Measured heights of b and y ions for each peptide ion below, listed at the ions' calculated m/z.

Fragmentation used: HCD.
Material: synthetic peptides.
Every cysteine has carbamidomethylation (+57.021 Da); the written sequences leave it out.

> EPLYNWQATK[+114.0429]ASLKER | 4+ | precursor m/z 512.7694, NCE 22
175.119 ... 20 [y1]; 349.537 ... 40 [y8³⁺]; 352.208 ... 20 [y6²⁺]; 373.216 ... 90 [y9³⁺]
415.902 ... 40 [y10³⁺]; 473.277 ... 50 [y7²⁺]; 477.928 ... 360 [y11³⁺]; 515.943 ... 849 [y12³⁺]
523.801 ... 260 [y8²⁺]; 559.320 ... 999 [y9²⁺]; 570.297 ... 939 [y13³⁺]; 607.992 ... 500 [y14³⁺]
617.293 ... 70 [b5]; 623.349 ... 400 [y10²⁺]; 632.373 ... 20 [y5]; 640.343 ... 70 [y15³⁺]
716.389 ... 140 [y11²⁺]; 773.410 ... 130 [y12²⁺]; 803.372 ... 40 [b6]

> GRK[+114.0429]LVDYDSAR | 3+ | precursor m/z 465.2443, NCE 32
175.119 ... 130 [y1]; 214.130 ... 40 [b2]; 228.638 ... 10 [b3²⁺]; 246.156 ... 60 [y2]
285.180 ... 70 [b4²⁺]; 306.143 ... 30 [y5²⁺]; 333.188 ... 599 [y3]; 334.714 ... 50 [b5²⁺]
392.227 ... 30 [b6²⁺]; 448.215 ... 689 [y4]; 456.268 ... 90 [b3]; 569.352 ... 310 [b4]
611.278 ... 729 [y5]; 668.420 ... 130 [b5]; 668.852 ... 50 [y10²⁺]; 726.305 ... 999 [y6]
783.447 ... 190 [b6]; 825.374 ... 180 [y7]; 938.458 ... 10 [y8]

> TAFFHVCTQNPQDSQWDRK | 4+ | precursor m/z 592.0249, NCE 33
147.113 ... 50 [y1]; 152.111 ... 30 [y2²⁺]; 173.092 ... 549 [b2]; 303.214 ... 280 [y2]
320.160 ... 40 [b3]; 387.188 ... 90 [y9³⁺]; 410.209 ... 120 [y6²⁺]; 418.241 ... 110 [y3]
432.197 ... 380 [b7²⁺]; 467.723 ... 60 [y7²⁺]; 482.721 ... 20 [b8²⁺]; 531.752 ... 50 [y8²⁺]
580.278 ... 999 [y9²⁺]; 603.772 ... 10 [b10²⁺]; 604.320 ... 280 [y4]; 633.624 ... 200 [y15³⁺]
637.300 ... 120 [y10²⁺]; 682.646 ... 80 [y16³⁺]; 701.329 ... 40 [y11²⁺]; 703.356 ... 50 [b6]
731.669 ... 160 [y17³⁺]; 740.329 ... 90 [b18³⁺]; 751.853 ... 60 [y12²⁺]; 755.348 ... 100 [y18³⁺]
819.411 ... 370 [y6]; 831.868 ... 150 [y13²⁺]; 863.387 ... 60 [b7]; 881.402 ... 160 [y14²⁺]
934.438 ... 559 [y7]; 949.932 ... 110 [y15²⁺]; 964.435 ... 30 [b8]; 974.426 ... 20 [b16²⁺]
1023.466 ... 10 [y16²⁺]; 1062.496 ... 130 [y8]; 1092.493 ... 30 [b9]; 1159.549 ... 330 [y9]
1206.536 ... 30 [b10]; 1273.592 ... 50 [y10]